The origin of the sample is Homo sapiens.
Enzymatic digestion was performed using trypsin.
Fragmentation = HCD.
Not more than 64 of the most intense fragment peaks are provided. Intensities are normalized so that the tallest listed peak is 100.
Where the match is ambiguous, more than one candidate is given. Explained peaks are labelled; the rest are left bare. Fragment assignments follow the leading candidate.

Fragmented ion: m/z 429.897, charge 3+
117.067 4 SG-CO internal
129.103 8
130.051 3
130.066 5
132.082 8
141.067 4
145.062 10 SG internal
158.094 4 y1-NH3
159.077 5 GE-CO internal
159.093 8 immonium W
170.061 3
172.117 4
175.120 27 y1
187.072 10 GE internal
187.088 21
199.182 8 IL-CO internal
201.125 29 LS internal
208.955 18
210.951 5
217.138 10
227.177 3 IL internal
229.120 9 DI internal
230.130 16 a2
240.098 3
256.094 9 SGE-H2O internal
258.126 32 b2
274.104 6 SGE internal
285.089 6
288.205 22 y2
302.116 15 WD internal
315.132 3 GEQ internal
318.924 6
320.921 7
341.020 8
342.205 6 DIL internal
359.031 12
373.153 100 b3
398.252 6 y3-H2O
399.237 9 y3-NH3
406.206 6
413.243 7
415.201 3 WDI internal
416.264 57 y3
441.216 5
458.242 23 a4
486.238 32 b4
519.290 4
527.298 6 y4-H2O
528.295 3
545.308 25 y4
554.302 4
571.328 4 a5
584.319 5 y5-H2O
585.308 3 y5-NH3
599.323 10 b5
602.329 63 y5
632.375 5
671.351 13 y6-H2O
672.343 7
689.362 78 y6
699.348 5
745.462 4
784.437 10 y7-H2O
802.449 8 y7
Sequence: AWDILSGEQLR, probability 0.99
Mods: none; Formula: C57H90N16O18; Explained intensity: 79%; Protein match: WD repeat-containing protein 86 (WDR86, Q86TI4); Residues: 219-229; Species: Homo sapiens; Observed mass: 1286.669 Da; Stretches of unproven order: A1-W2